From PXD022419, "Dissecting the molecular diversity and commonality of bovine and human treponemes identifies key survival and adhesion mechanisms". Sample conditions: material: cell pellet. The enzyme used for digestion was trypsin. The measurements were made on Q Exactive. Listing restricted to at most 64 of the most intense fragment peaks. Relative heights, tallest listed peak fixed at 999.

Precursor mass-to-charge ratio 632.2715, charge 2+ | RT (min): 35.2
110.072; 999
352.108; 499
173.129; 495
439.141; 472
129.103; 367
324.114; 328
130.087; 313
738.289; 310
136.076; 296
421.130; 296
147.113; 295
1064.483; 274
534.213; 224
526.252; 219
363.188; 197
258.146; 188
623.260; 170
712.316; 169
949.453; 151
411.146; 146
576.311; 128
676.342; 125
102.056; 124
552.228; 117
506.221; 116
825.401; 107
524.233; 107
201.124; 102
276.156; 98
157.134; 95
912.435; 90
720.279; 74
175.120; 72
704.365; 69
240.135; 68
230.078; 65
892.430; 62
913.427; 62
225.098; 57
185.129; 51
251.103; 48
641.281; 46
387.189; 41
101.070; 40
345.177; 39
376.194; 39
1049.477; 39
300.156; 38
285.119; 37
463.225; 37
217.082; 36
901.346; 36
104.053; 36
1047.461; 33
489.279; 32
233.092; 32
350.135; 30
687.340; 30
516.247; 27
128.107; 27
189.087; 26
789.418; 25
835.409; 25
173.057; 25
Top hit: C(pyrocam)AHSIADYSEK
Probability correct: 70%
Precursor neutral mass: 1262.528 Da
Peak labels: 110.07 immonium H | 352.11 b3 | 173.13 internal-SI-CO | 439.14 b4 | 129.10 y1-H2O | 324.11 a3 | 130.09 y1-NH3 | 738.29 b7 | 136.08 immonium Y | 421.13 b4-H2O | 147.11 y1 | 534.21 b5-H2O | 526.25 y4 | 363.19 y3 | 258.15 y2-H2O | 623.26 b6 | 712.32 y6 | 411.15 a4 | 102.06 immonium E | 552.23 b5 | 825.40 y7 | 524.23 a5 | 201.12 internal-SI | 276.16 y2 | 157.13 internal-IA-CO | 912.44 y8 | 720.28 b7-H2O | 225.10 internal-HS | 185.13 internal-IA | 251.10 internal-YS | 641.28 y5 | 387.19 internal-SIAD | 345.18 y3-H2O | 300.16 internal-IAD | 217.08 internal-SE | 901.35 b8 | 233.09 internal-YS-H2O | 350.14 internal-ADY | 516.25 y9-H2O^2+ | 189.09 internal-SE-CO